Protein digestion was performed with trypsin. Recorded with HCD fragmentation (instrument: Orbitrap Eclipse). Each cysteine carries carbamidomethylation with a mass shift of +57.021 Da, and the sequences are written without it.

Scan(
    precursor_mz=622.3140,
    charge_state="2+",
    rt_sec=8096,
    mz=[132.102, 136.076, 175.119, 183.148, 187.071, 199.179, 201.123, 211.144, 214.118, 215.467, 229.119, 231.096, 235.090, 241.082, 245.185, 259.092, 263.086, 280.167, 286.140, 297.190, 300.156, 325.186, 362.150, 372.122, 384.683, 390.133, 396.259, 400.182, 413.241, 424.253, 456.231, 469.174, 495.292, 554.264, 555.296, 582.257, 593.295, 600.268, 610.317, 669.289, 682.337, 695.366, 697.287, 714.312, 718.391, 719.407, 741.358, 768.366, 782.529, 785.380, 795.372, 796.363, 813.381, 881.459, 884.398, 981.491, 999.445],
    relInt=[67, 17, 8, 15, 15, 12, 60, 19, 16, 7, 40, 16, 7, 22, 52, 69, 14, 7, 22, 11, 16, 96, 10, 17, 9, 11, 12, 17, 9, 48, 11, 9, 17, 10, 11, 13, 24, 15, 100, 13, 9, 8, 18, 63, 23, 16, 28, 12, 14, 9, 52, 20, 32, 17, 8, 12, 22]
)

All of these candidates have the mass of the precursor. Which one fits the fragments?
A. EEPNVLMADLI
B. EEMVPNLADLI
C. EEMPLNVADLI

C

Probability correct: 99%
Labelled peaks: 132.102 is y(1); 245.185 is y(2); 259.092 is b(2); 390.133 is b(3); 600.268 is b(5); 714.312 is b(6); 813.381 is b(7); 999.445 is b(9); 413.241 is y(4)-18; 241.082 is b(2)-18; 372.122 is b(3)-18; 469.174 is b(4)-18; 582.257 is b(5)-18; 697.287 is b(6)-17; 795.372 is b(7)-18; 231.096 is a(2); 785.380 is a(7); 286.140 is internal VAD; 300.156 is internal ADL; 325.186 is internal PLN; 400.182 is internal NVAD; 424.253 is internal PLNV; 495.292 is internal PLNVA; 610.317 is internal PLNVAD